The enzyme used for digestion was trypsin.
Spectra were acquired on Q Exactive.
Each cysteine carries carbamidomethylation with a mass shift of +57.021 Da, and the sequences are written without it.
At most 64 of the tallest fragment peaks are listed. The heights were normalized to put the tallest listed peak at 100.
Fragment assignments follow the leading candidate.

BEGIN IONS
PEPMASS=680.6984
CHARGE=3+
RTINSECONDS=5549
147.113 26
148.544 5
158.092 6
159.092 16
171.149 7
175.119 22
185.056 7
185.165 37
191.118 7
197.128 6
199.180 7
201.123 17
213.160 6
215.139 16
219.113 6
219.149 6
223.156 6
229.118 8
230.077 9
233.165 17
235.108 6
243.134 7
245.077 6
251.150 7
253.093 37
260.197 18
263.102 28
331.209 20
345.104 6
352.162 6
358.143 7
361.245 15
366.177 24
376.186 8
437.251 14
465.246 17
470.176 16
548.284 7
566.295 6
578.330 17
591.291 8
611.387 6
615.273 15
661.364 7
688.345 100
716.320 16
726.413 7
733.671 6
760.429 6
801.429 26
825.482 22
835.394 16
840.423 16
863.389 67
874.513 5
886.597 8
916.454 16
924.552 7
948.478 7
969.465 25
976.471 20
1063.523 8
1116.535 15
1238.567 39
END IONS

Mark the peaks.
147.113 (y(1)); 260.197 (y(2)); 361.245 (y(3)); 611.387 (y(5)); 726.413 (y(6)); 825.482 (y(7)); 924.552 (y(8)); 213.160 (b(2)); 465.246 (b(4)); 578.330 (b(5)); 840.423 (b(7)); 969.465 (b(8)); 1116.535 (b(9)); 185.165 (a(2)); 437.251 (a(4)); 352.162 (int. VDH); 366.177 (int. IDH); 376.186 (int. IFD)

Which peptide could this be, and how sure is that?
  VIDHIFDEFVVDHLTIK	0.99

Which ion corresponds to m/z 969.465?
The peak at m/z 969.465 is b(8): the first 8 residues (VIDHIFDE), charge 1+.

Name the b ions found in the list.
b2, b4, b5, b7, b8 and b9.

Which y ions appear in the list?
y1, y2, y3, y5, y6, y7 and y8.

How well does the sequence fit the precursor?
The theoretical m/z is 680.6982, which gives an error of +0.3 ppm.